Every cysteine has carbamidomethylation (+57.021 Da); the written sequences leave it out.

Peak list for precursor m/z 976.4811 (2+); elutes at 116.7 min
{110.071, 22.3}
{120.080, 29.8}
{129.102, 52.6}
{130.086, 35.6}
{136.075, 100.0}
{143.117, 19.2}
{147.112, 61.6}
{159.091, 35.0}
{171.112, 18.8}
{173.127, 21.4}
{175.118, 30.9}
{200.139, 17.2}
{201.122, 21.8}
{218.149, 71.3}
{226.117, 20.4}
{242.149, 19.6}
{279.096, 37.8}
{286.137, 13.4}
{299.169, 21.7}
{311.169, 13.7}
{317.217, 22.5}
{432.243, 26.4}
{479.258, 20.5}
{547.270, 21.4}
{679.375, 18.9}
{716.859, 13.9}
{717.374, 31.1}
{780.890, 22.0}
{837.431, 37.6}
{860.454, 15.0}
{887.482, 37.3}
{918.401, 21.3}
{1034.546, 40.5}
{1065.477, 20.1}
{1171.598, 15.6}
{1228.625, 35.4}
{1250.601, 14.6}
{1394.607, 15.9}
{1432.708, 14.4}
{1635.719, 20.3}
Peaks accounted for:
110.071 → Imm-H
120.080 → Imm-F
129.102 → y1-H2O
130.086 → y1-NH3
136.075 → Imm-Y
143.117 → internal IG-CO
147.112 → y1
171.112 → internal IG
200.139 → y2-H2O
201.122 → y2-NH3
218.149 → y2
242.149 → internal IGA
279.096 → b2
286.137 → internal DIG
299.169 → internal IGAG
317.217 → y3
432.243 → y4
547.270 → y5
716.859 → y14²⁺
717.374 → y7
780.890 → y16²⁺
837.431 → y17²⁺
887.482 → y9
918.401 → b9
1034.546 → y10
1065.477 → b10
1171.598 → y11
1228.625 → y12
1432.708 → y14
Candidate: YDIGAGFGHFGIAVDDVAK
Confidence: confident
Modified residues: none
Molecular formula: C90H130N22O27
Calculated monoisotopic mass: 1950.9476 Da
Mass error: +0.0 ppm
Order not fixed by the main ion series: Y1-D2, G4-A5, G6-F7, G11-I12, A13-V14

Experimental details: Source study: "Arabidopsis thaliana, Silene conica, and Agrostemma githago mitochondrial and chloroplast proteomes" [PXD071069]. Conditions of this sample: organism: Arabidopsis thaliana; strain: Col-0; material: purified chloroplasts from rosette leaves; time: about 9 weeks after sowing; medium: potting mix, short day (10 h light); extract: PreOmics iST lysis, S-trap tryptic digest. enzyme=trypsin. Fragmentation was carried out by HCD, with Q Exactive HF as the instrument.